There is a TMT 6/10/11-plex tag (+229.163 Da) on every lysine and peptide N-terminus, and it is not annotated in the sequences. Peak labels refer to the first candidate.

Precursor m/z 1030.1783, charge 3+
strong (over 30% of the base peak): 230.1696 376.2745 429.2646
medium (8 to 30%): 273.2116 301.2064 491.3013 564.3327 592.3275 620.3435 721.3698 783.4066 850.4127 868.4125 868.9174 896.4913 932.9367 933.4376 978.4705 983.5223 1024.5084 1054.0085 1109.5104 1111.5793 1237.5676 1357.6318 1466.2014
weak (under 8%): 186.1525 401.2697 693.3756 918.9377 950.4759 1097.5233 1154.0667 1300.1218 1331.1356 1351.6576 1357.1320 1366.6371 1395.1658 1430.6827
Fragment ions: 230.1696 -> whole tag, 273.2116 -> a1+, 301.2064 -> b1+, 376.2745 -> y1+, 401.2697 -> a2+, 429.2646 -> b2+, 491.3013 -> y2+, 564.3327 -> a3+, 592.3275 -> b3+, 620.3435 -> y3+, 693.3756 -> a4+, 721.3698 -> b4+, 783.4066 -> y4+, 850.4127 -> b5+, 868.4125 -> b12++, 868.9174 -> b12++ M+1, 896.4913 -> y5+, 932.9367 -> b13++, 933.4376 -> b13++ M+1, 950.4759 -> a6+, 978.4705 -> b6+, 983.5223 -> y6+, 1024.5084 -> precursor-NH3+++, 1109.5104 -> b7+, 1111.5793 -> y7+, 1237.5676 -> b8+, 1357.1320 -> b20++
Interpretation: AQYEEQMQINRDEIQSLYEDK - 0.99
Modified residues: only the fixed ones; Molecular formula: C127[13C]8H212N32[15N]2O46S; Calculated mass: 3087.5225 Da; Share of listed intensity explained: 84%; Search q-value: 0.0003; From protein: Lamin Dm0 (Lam, P08928); Observed mass: 3087.513 Da

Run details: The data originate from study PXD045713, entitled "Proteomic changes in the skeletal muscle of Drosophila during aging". The sample analysed here came from Drosophila melanogaster. Sample details: run type: fraction series; strain: w1118; material: thorax (skeletal muscle), male; mixed conditions: age 1 week and 8 weeks; fraction: 3. The digestion used trypsin. Mass spectrometer: Orbitrap Fusion. Fragmentation method: HCD.